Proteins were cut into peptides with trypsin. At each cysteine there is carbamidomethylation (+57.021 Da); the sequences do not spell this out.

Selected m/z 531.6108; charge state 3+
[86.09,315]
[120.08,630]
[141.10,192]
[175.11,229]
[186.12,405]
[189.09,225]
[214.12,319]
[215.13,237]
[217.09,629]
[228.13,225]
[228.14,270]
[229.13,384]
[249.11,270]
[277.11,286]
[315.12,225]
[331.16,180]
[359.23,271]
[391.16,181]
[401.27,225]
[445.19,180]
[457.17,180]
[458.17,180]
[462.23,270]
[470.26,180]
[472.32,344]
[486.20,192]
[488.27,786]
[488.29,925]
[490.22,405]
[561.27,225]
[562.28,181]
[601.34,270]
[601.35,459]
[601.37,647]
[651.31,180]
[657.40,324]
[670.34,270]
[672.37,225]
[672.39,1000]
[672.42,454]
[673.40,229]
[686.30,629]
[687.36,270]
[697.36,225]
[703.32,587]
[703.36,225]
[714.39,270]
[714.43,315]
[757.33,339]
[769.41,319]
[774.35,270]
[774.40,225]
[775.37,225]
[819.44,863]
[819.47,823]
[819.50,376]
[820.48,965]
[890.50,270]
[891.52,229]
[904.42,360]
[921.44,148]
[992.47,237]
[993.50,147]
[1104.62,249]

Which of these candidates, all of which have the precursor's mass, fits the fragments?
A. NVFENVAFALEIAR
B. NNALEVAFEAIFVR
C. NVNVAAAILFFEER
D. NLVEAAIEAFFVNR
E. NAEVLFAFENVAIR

Select A (NVFENVAFALEIAR). Series b and y, matched ions: 10 for A, 0 for B, 1 for C, 0 for D and 2 for E.

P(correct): 99%
Assigned peaks:
175.11: y(1)
359.23: y(3)
488.29: y(4)
601.37: y(5)
672.39: y(6)
819.47: y(7)
890.50: y(8)
214.12: b(2)
490.22: b(4)
703.32: b(6)
921.44: b(8)
992.47: b(9)
229.13: y(2)-NH3
686.30: b(6)-NH3
757.33: b(7)-NH3
904.42: b(8)-NH3
462.23: a(4)
86.09: imm(L/I)
120.08: imm(F)